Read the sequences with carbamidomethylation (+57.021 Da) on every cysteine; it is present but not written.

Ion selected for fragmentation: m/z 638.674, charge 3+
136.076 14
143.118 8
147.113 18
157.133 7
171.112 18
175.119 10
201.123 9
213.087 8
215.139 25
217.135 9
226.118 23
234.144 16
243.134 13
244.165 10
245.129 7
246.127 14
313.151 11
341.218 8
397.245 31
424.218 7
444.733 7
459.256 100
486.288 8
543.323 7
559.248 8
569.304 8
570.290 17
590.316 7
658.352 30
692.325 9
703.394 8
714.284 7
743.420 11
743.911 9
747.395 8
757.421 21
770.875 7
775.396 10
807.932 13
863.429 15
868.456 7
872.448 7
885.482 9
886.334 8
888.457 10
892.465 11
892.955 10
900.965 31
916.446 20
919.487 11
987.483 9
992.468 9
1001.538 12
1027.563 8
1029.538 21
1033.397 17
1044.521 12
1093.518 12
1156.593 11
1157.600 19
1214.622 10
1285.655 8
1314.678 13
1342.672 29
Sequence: LGEESRPFLQVAQPQSK [99%]
Mods: none
Calculated monoisotopic mass: 1913.0007 Da
Share of listed intensity explained: 51%
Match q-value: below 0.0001
Protein: SLC16A14 (MEDL_10389, A0A8S3QJI9)
Location: 222-238
Residues the ladder does not order: S5-F8, A12-Q13, P14-Q15
Marked peaks:
136.076 14 ?
143.118 8 a2
147.113 18 y1
157.133 7 ?
171.112 18 b2
175.119 10 ?
201.123 9 ?
213.087 8 ?
215.139 25 ?
217.135 9 int PF-28
226.118 23 int QP
234.144 16 y2
243.134 13 ?
244.165 10 ?
245.129 7 int PF
246.127 14 ?
313.151 11 int PQS
341.218 8 int LQV
397.245 31 ?
424.218 7 ?
444.733 7 ?
459.256 100 y4
486.288 8 ?
543.323 7 ?
559.248 8 ?
569.304 8 y5-18
570.290 17 y5-17
590.316 7 ?
658.352 30 y6
692.325 9 ?
703.394 8 ?
714.284 7 ?
743.420 11 y13^2+
743.911 9 ?
747.395 8 ?
757.421 21 y7
770.875 7 ?
775.396 10 ?
807.932 13 y14^2+
863.429 15 ?
868.456 7 y8-17
872.448 7 y15^2+
885.482 9 y8
886.334 8 ?
888.457 10 a8
892.465 11 ?
892.955 10 ?
900.965 31 y16^2+
916.446 20 b8
919.487 11 ?
987.483 9 ?
992.468 9 ?
1001.538 12 a9
1027.563 8 ?
1029.538 21 b9
1033.397 17 ?
1044.521 12 ?
1093.518 12 ?
1156.593 11 ?
1157.600 19 b10
1214.622 10 ?
1285.655 8 ?
1314.678 13 ?
1342.672 29 ?

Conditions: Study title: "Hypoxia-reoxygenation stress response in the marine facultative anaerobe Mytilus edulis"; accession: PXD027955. Sample: Mytilus edulis. Protease used: trypsin. Spectrometer: Q Exactive.